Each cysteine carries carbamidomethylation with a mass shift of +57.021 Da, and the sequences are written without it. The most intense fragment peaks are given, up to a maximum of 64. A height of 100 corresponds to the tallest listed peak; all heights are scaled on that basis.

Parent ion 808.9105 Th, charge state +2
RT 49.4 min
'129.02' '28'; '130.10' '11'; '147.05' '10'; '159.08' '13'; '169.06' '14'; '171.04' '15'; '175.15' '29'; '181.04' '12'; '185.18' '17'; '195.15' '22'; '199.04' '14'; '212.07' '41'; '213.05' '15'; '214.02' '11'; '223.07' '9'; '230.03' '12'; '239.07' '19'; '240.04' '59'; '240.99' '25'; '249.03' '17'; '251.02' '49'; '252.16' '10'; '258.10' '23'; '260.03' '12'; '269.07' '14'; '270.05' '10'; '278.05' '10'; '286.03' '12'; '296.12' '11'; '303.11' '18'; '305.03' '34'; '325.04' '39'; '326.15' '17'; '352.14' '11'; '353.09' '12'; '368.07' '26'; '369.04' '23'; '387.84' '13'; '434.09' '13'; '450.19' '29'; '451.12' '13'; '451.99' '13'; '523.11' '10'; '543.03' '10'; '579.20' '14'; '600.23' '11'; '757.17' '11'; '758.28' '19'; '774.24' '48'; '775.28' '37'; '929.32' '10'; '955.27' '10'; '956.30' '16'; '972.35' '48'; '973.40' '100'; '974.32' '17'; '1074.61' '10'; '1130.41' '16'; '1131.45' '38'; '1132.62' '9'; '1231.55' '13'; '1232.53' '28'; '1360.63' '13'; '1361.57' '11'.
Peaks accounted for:
175.15: y1
303.11: y2
450.19: y3
579.20: y4
973.40: y8
1074.61: y9
1131.45: y10
1232.53: y11
1360.63: y12
543.03: b5
286.03: y2-NH3
758.28: y6-NH3
239.07: b2-H2O
240.04: b2-NH3
368.07: b3-NH3
974.32: y8 isotope
1132.62: y10 isotope
1361.57: y12 isotope
Potential peptides:
1) QQQTGTPTPVQ[+0.9840]FQR, 0.80
2) QQQTGTPTPVQFQ[+0.9840]R, 0.10
The site of the modification is ambiguous.
Protein: Uncharacterized protein ORF78 (ORF78, F1D1A0); Measured neutral mass: 1615.806 Da

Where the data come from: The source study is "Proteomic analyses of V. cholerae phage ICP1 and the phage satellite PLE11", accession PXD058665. Species listed for the study: Vibrio cholerae O1 biovar El Tor str. N16961 and Vibrio phage ICP1_2006_E. The sample: strain: ICP1_2006_Dha_E deltaCRISPR deltacas2-3; material: purified ICP1 virions; genotype: PLE-negative host; treatment: infection with ICP1_2006_Dha_E deltaCRISPR deltacas2-3 at MOI 2.5. Protease for the digest: trypsin. Measured on Orbitrap Fusion Lumos (HCD). Expect fragment mass errors of up to 0.5 m/z.